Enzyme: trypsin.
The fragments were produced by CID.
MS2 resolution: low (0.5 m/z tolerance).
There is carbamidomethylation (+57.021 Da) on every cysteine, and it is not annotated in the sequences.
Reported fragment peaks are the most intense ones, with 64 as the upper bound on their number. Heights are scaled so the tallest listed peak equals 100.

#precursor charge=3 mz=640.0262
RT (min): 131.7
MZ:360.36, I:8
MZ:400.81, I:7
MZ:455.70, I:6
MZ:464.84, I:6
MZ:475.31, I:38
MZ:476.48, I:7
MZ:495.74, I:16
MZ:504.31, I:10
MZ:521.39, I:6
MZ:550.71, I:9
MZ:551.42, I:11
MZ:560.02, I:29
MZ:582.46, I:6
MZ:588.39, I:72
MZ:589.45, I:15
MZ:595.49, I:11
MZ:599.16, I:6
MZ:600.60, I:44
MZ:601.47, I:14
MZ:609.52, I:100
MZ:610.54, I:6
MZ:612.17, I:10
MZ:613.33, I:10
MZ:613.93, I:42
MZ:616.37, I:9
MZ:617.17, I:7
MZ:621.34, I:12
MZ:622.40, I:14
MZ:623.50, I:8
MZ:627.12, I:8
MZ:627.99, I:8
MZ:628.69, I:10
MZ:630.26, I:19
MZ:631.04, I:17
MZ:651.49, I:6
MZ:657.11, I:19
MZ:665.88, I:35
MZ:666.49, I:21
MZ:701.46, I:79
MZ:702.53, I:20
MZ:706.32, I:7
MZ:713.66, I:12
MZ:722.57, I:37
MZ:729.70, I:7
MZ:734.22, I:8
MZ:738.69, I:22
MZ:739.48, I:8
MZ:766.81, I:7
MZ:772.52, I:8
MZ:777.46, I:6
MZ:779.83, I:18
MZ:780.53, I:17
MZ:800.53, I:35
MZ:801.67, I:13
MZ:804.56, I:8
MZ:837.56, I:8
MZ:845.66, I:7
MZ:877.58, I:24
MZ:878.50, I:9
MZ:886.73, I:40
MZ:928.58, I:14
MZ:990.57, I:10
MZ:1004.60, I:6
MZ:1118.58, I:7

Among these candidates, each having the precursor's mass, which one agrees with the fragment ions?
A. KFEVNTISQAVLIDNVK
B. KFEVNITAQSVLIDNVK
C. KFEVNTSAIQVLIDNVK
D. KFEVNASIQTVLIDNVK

The answer is KFEVNTSAIQVLIDNVK, option C.

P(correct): 99%
Annotation: 609.52 b11²⁺; 701.46 y6; 588.39 y5; 600.60 y11²⁺; 886.73 b16²⁺; 475.31 y4; 722.57 b13²⁺; 665.88 b12²⁺; 800.53 y7; 560.02 b10²⁺; 877.58 b8 or b16-H2O²⁺; 702.53 y6+i; 657.11 b12-H2O²⁺; 779.83 b14²⁺; 495.74 b9²⁺; 589.45 y5+i; 928.58 y8; 801.67 y7+i; 713.66 b13-H2O²⁺; 504.31 b4; 990.57 b9; 360.36 y3 or b6²⁺; 400.81 y7²⁺; 1118.58 b10; 476.48 y4+i; 464.84 y8²⁺; 521.39 y9²⁺